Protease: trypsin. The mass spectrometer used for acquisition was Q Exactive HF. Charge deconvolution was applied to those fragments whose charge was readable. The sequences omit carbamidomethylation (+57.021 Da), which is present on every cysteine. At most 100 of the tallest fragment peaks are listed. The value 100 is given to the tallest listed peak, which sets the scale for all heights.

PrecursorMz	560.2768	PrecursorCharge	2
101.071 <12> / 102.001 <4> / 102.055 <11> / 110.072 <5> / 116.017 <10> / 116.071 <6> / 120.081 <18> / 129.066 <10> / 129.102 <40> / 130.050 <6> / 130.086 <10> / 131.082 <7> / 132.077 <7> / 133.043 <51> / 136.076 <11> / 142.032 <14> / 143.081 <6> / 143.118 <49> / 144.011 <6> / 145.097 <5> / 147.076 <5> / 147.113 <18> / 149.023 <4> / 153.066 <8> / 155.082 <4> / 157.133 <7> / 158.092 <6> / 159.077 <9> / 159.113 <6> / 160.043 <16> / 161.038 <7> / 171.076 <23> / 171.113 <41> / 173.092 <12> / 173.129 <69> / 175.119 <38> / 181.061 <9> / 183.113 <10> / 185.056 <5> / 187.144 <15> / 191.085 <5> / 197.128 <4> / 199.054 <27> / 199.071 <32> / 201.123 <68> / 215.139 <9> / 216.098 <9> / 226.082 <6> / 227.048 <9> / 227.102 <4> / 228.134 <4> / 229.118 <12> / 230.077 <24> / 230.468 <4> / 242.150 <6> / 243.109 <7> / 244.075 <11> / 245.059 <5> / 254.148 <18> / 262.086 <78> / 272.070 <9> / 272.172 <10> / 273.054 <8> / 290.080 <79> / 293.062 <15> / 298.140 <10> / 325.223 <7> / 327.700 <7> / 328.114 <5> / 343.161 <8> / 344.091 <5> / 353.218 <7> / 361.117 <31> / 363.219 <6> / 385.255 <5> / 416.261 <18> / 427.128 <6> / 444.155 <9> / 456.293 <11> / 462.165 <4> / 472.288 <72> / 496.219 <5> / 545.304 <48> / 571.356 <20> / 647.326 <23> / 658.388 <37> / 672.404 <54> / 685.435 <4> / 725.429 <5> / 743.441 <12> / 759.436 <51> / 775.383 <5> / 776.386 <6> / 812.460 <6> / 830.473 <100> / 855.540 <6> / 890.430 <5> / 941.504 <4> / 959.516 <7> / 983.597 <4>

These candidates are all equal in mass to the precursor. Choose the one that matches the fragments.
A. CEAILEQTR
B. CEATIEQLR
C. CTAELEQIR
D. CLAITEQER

CEATIEQLR, option B. Tally of matched b and y ions: 6 for A, 10 for B, 7 for C and 3 for D.

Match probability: 0.99
Identified fragments: y7 at 830.473; b2 at 290.080; a2 at 262.086; a1 at 133.043; y6 at 759.436; y4 at 545.304; y1 at 175.119; y5 at 658.388; b3 at 361.117; y3 at 416.261; imm. Q at 101.071; imm. E at 102.055; b2-H2O at 272.070; b4-H2O at 444.155; y8 at 959.516; y7-H2O at 812.460; y1-NH3 at 158.092; b4 at 462.165; y8-H2O at 941.504